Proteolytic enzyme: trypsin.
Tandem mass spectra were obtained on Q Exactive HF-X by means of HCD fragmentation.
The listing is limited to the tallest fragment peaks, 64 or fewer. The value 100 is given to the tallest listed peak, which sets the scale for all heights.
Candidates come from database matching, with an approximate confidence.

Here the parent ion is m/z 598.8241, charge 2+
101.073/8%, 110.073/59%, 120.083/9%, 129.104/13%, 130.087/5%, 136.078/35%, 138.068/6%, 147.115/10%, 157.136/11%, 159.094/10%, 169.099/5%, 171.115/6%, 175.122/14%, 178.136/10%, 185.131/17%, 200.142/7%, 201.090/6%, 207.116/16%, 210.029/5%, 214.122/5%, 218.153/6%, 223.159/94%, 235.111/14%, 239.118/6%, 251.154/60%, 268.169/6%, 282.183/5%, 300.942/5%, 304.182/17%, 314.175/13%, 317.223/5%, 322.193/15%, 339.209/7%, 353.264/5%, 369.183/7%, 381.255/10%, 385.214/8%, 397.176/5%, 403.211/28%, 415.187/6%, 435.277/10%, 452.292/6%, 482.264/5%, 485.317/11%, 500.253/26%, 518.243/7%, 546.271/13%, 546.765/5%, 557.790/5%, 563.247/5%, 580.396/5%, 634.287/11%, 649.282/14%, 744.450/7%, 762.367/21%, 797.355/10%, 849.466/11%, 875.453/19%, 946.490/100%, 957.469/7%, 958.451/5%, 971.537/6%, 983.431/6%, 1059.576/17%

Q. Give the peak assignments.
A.
175.12  y1 +R
403.21  y4 +GNG
518.24  y5 +D
649.28  y6 +M
762.37  y7 +I
875.45  y8 +I
946.49  y9 +A
1059.58  y10 +I
251.15  b2 +HI
322.19  b3 +A
435.28  b4 +I
304.18  b3-H2O
223.16  a2
157.14  int(IA-CO)
185.13  int(IA)
110.07  imm. H

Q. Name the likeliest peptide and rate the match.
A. HIAIIMDGNGR, probability 0.99

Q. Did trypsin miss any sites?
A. The peptide contains none.

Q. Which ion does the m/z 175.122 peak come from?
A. The signal at m/z 175.122 is annotated y1: the last residue (R), charge 1+.

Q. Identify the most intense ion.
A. Ion: y9. m/z: 946.490. Corresponds to the last 9 residues (AIIMDGNGR), charge 1+.